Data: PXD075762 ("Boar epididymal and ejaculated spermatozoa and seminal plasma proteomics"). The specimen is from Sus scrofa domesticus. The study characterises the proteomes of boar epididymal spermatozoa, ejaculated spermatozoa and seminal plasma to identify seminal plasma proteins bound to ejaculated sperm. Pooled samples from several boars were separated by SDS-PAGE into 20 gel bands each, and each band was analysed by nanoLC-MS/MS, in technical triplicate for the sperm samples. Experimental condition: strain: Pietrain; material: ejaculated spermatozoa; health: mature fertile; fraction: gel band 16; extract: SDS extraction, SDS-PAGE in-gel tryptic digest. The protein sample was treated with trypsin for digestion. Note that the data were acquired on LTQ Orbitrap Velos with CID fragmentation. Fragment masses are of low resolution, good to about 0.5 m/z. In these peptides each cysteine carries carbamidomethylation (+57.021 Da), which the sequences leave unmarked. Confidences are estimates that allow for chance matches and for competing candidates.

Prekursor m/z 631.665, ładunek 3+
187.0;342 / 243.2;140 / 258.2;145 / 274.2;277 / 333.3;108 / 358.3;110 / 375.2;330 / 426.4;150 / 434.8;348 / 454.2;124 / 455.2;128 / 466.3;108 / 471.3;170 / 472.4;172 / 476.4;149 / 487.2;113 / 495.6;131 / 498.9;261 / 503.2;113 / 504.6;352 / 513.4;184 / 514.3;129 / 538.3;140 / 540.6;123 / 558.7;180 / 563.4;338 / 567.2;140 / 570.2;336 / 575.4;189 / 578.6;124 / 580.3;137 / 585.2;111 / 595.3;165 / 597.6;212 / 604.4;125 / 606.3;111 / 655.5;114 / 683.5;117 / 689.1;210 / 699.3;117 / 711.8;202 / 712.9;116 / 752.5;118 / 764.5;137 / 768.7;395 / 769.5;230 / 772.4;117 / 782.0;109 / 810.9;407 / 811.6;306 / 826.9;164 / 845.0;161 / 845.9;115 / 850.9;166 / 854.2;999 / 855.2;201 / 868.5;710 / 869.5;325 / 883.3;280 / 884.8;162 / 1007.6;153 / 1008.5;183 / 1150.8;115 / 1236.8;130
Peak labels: y2 +PA at 187.0, y3 +S at 274.2, y6 +GHV at 567.2, y9 +PGF at 868.5, y9++ at 434.8, y11++ +KE at 563.4, y14++ +PSL at 711.8, y15++ +I at 768.7, y17++ +ND at 883.3, b2 +KN at 243.2, b3 +D at 358.3, b4 +I at 471.3, b9++ at 513.4, b10+++ +P at 375.2, b16++ at 854.2, b4-NH3 at 454.2, b9-H2O at 1007.6, b13-H2O++ at 683.5, y9 iso1 at 869.5
Leading candidate: KNDIPSLKEPGFGHVSPA - 99%
Mods: none
Chemical formula: C85H133N23O26
Calculated mass: 1891.9792 Da
Intensity explained: 43%
Backbone bonds with an ion: 10 of 17
Measured neutral mass: 1891.973 Da